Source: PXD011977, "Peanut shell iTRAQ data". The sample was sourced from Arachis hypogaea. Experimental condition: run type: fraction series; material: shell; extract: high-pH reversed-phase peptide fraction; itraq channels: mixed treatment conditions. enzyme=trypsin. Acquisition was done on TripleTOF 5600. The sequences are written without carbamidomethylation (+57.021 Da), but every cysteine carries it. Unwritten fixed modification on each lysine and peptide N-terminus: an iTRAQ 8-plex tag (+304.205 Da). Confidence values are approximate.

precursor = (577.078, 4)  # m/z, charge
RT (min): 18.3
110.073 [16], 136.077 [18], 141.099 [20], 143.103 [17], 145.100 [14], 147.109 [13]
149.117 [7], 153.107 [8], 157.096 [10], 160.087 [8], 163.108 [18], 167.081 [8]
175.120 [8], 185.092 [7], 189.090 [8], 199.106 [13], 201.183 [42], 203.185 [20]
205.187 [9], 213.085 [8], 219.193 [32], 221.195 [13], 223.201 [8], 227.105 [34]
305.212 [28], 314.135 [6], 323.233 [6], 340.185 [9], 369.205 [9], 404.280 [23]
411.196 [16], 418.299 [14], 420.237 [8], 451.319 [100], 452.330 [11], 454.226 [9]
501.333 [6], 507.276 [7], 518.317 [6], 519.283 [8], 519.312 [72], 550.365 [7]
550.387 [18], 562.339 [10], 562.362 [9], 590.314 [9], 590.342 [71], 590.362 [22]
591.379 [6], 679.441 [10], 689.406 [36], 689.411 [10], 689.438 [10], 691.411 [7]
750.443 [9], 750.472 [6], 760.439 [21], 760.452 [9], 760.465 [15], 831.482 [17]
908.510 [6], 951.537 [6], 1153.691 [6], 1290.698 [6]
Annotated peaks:
mz,ion
451.319,y1 +K
550.387,y2 +V
679.441,y3 +E
750.472,y4 +A
951.537,y6 +NS
1290.698,y9 +PEI
404.280,b1 +V
519.312,b2 +D
590.342,b3 +A
689.411,b4 +V
760.452,b5 +A
831.482,b6 +A
314.135,int(SPE)
340.185,int(PEI)
454.226,int(PEIN)
305.212,whole tag
Putative peptide: VDAVAAPSPEINSAEVK, probability 99%
Formula: C87[13C]14H169N25[15N]2O33 | Backbone bonds with an ion: 12 of 16 | Protein: Rhodanese domain-containing protein (Ahy_A06g027654, A0A445CPC8) | Position in protein: 397-413 | Neutral mass: 2304.283 Da | Stretches of unproven order: P7-S8, P9-I11, N12-S13